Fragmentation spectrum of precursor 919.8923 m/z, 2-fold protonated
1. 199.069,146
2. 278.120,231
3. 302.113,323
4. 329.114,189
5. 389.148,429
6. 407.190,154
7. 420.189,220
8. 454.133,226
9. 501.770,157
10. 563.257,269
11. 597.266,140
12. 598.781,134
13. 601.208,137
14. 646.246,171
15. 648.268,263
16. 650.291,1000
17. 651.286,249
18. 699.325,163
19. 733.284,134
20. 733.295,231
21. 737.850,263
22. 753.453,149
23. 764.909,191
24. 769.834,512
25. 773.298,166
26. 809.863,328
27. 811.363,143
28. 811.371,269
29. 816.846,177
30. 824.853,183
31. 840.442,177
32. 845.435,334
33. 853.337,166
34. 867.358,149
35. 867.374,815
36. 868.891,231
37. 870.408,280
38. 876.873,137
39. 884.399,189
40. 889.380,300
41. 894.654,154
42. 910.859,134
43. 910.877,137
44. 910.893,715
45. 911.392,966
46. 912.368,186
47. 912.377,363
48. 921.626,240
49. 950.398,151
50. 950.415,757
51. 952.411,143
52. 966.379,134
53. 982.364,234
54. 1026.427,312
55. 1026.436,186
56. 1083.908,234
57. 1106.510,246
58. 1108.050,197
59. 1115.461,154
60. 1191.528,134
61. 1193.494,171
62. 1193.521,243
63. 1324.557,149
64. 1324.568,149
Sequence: [+42.0106]-MQSQESGVHYSRWDS, firm, 99%
Monoisotopic mass: 1837.7690 Da
Error: +0.6 ppm
Share of listed intensity explained: 44%
From protein: Small integral membrane protein 1 (Smim1, P0C8K7)
Species: Mus musculus
Stretches of unproven order: M1-Q2, Q4-E5, G7-V8, R12-W13
Fragment matches:
b2	302.113
b3	389.148
y4	563.257
y10++	597.266
b5	646.246
y5	650.291
b6	733.284
b13++	809.863
y14-NH3++	824.853
b14++	867.374
b8	889.380
prec-H2O++	910.893
prec-NH3++	911.392
y7	950.415
b9	1026.427
y9	1106.510
y10	1193.521

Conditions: The sample originates from Mus musculus. The study builds a DIA-MS peptidomics workflow for mouse plasma, using organ-derived peptides to make empirical spectral libraries. Peptide extracts from plasma and eleven organs were acquired by DDA and DIA, used to build libraries, and then applied to plasma DIA data. Recorded for this sample: material: kidney; extract: endogenous peptide extract. The peptides were measured without protease digestion. Run on timsTOF HT.